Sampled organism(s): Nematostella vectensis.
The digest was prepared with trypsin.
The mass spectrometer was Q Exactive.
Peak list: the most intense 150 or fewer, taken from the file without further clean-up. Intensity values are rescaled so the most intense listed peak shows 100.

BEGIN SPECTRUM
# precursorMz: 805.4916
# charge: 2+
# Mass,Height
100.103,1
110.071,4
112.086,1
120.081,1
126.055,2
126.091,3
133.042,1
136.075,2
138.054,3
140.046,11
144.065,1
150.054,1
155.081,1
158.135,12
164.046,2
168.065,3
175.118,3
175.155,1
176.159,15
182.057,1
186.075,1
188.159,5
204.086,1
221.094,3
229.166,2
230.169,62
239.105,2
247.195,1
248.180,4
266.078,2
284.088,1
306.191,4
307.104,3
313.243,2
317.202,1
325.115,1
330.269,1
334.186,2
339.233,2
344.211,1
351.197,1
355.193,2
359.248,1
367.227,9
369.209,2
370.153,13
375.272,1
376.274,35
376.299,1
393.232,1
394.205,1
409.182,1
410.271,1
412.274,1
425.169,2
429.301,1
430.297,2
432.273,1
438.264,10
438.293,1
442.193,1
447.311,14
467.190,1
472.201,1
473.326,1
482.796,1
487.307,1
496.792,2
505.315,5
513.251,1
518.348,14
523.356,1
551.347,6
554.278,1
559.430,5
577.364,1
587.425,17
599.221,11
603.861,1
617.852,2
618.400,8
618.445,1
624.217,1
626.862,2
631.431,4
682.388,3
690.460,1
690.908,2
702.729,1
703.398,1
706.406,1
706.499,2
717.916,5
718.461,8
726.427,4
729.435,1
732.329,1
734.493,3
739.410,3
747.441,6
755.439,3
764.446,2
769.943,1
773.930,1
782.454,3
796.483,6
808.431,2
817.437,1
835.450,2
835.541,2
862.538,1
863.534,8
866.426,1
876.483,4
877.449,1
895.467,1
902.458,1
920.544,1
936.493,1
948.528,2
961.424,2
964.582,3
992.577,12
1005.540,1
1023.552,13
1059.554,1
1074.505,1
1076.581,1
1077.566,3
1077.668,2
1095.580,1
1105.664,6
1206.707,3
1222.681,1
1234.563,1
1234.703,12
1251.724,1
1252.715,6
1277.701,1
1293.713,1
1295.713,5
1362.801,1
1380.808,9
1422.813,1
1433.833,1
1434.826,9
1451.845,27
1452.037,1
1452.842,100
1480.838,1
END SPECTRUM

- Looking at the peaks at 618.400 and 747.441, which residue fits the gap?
  Difference 129.041, in line with glutamate (E) (residue mass 129.043).

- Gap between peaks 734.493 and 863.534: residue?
  The step is 129.041; glutamate (E) has residue mass 129.043 and matches it.

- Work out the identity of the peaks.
  376.274 is y1; 505.315 is y2; 618.400 is y3; 747.441 is y4; 876.483 is y5; 1023.552 is y6; 587.425 is b1; 734.493 is b2; 863.534 is b3; 992.577 is b4; 496.792 is b4^2; 1105.664 is b5; 1234.703 is b6; 617.852 is b6^2; 359.248 is y1-17; 487.307 is y2-18; 729.435 is y4-18; 1005.540 is y6-18; 559.430 is a1; 706.499 is a2; 835.541 is a3; 964.582 is a4; 1077.668 is a5; 1206.707 is a6; 796.483 is precursor-18^2; 120.081 is Imm-F; 230.169 is intact tag

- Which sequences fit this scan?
  [TMT6plex]-K[TMT6plex]FEELEK[TMT6plex], firm

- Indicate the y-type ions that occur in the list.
  y1, y2, y3, y4, y5 and y6.

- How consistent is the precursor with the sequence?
  We calculate m/z 805.4920, so the error is -0.6 ppm.

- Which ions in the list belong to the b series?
  b1, b2, b3, b4, b5 and b6.

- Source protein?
  Histidine kinase/HSP90-like ATPase domain-containing protein (NEMVEDRAFT_v1g181671, A7RT97), residues 624 to 630.